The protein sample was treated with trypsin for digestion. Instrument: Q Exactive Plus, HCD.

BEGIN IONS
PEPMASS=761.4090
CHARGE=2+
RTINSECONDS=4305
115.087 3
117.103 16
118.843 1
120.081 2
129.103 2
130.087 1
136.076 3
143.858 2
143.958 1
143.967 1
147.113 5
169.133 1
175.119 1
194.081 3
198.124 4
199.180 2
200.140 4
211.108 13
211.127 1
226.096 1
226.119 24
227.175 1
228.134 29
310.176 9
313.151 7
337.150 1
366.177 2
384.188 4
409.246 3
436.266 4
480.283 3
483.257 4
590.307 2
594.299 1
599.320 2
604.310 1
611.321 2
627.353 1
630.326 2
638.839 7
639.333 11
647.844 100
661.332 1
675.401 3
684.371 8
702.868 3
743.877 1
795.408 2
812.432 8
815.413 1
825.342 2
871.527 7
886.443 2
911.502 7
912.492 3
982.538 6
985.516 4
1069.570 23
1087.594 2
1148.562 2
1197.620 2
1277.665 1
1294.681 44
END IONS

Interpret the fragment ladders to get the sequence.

Precursor neutral mass is 1520.803 Da (m/z 761.4090, charge state 2+).

y series | from C-terminus | start H2O + H+ (19.018):
y1 147.113: +128.095 = K
y2 310.176: +163.063 = Y
y3 409.246: +99.070 = V
y4 480.283: +71.037 = A
y5 627.353: +147.070 = F
y6 684.371: +57.018 = G
y7 812.432: +128.061 = Q
y8 911.502: +99.070 = V
y9 982.538: +71.036 = A
y10 1069.570: +87.032 = S
y11 1197.620: +128.050 = Q
y12 1294.681: +97.061 = P
Going from the last y ion to the whole peptide (MH+): 227.13 = a mass that would fit A + R, or L/I + N, or Q + V

b ladder (N-terminus first), start = proton (1.007):
b2 228.134: +227.127 = a mass that would fit A + R, or L/I + N, or Q + V
b? 611.321: +383.187 = a gap, left open

Sequence with mass gaps: [227.127 Da]PQSAVQGFAVYK.

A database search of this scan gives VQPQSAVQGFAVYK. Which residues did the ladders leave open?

227.127 Da is VQ, whose residues add up to 227.127.
Peptide mass: 1520.799 Da (calculated).

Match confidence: 99%
Ion assignments:
147.113,y1
310.176,y2
409.246,y3
480.283,y4
627.353,y5
684.371,y6
812.432,y7
911.502,y8
982.538,y9
1069.570,y10
1197.620,y11
599.320,y11++
1294.681,y12
647.844,y12++
228.134,b2
611.321,b6
129.103,y1-H2O
130.087,y1-NH3
795.408,y7-NH3
483.257,y9-NH3++
590.307,y11-H2O++
1277.665,y12-NH3
638.839,y12-H2O++
639.333,y12-NH3++
702.868,y13-H2O++
211.108,b2-NH3
200.140,a2
198.124,int(QP-CO)
226.119,int(QP)
313.151,int(PQS)
384.188,int(PQSA)
120.081,F immonium
136.076,Y immonium